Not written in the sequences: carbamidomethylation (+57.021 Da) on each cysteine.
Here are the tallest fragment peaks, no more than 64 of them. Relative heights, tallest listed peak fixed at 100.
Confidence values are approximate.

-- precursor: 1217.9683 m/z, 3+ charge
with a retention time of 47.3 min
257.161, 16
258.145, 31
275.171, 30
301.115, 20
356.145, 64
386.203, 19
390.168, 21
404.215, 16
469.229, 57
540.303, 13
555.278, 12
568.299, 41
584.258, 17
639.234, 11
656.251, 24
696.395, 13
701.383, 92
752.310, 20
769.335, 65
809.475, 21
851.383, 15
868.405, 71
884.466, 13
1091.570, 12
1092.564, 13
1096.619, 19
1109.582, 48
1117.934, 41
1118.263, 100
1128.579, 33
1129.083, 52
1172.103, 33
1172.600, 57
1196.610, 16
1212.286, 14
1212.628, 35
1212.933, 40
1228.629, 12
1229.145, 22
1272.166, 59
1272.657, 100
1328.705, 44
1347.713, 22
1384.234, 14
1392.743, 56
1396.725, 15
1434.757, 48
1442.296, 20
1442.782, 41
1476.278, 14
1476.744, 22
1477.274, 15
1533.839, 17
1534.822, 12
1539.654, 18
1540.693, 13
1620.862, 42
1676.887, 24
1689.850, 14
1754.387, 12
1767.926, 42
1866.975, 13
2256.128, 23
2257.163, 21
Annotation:
y2 +QK	275.171
y3 +E	404.215
y6 +PSL	701.383
y11	1347.713
y12 +S	1434.757
y13 +V	1533.839
y14 +S	1620.862
y15 +F	1767.926
y15 2+	884.466
y16 +V	1866.975
y19 +PEY	2256.128
y19 2+	1128.579
y20 2+ +S	1172.103
y21 2+ +L	1228.629
y22 2+ +S	1272.166
y23 2+ +I	1328.705
y24 2+ +K	1392.743
y25 2+ +V	1442.296
y29 3+	1117.934
b3 +NAD	301.115
b6 +PEE	656.251
b7 +L	769.335
b8 +V	868.405
b10 +KI	1109.582
b11 +S	1196.610
b13 +LS	1396.725
b26 2+	1476.278
y2-H2O	257.161
y2-NH3	258.145
y3-H2O	386.203
y24-NH3 2+	1384.234
b6-NH3	639.234
b7-NH3	752.310
b8-NH3	851.383
b10-H2O	1091.570
b10-NH3	1092.564
b14-NH3	1476.744
precursor-NH3 3+	1212.286
internal PEE	356.145
internal PEY	390.168
internal PEEL	469.229
internal PSLEQ	555.278
internal PEELV	568.299
internal PEELVK	696.395
y29 3+ isotope	1118.263
y19 2+ isotope	1129.083
y20 2+ isotope	1172.600
precursor-NH3 3+ isotope	1212.628
Leading candidate: NADPEELVKISLSPEYVFSVSTFRELPSLEQK
Estimated confidence: 99%
Precursor error: +3.0 ppm; Cleavages seen: 18 of 31; Stretches of unproven order: N1-D3, P4-E6, P14-Y16, T22-L26, P27-L29, Q31-K32

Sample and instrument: The sample was taken from Sus scrofa domesticus. Conditions of this sample: material: decellularized heart extracellular matrix hydrogel. The protease here was trypsin. The fragmentation method was HCD, and the measurements were made on Q Exactive HF.